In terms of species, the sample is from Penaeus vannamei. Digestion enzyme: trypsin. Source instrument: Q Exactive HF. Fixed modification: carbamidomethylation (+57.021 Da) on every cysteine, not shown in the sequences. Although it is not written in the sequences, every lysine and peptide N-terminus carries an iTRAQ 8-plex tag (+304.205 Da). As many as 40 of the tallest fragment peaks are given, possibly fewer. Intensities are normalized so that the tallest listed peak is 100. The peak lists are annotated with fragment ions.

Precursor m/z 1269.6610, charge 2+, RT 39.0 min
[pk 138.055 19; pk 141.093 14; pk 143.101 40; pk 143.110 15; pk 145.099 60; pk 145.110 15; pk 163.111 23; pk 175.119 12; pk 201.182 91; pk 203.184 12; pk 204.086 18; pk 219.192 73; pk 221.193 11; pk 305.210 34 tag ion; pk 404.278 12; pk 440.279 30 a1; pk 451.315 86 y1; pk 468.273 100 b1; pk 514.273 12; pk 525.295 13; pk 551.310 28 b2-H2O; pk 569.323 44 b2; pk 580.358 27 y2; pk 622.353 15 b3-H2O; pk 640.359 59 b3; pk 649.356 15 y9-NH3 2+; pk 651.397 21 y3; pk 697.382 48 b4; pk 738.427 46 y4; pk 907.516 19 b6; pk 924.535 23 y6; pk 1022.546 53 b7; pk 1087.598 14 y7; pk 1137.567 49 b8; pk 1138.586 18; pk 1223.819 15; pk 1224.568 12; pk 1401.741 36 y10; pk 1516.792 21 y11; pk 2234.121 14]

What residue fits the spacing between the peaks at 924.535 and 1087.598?
With a residue mass of 163.063, tyrosine (Y) matches the gap of 163.063.

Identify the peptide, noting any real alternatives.
YTAGPLDN(deam)SVQYSVSAEK
Assignment confidence: 0.99
Alternatives: n/a

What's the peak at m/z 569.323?
The ion observed at m/z 569.323 is b2. It represents the first 2 residues (YT), charge 1+.

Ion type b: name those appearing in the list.
b1, b2, b3, b4, b6, b7 and b8.

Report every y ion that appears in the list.
y1, y2, y3, y4, y6, y7, y10 and y11.

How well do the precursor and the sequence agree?
Calculated m/z 1269.6628 implies an error of -1.4 ppm.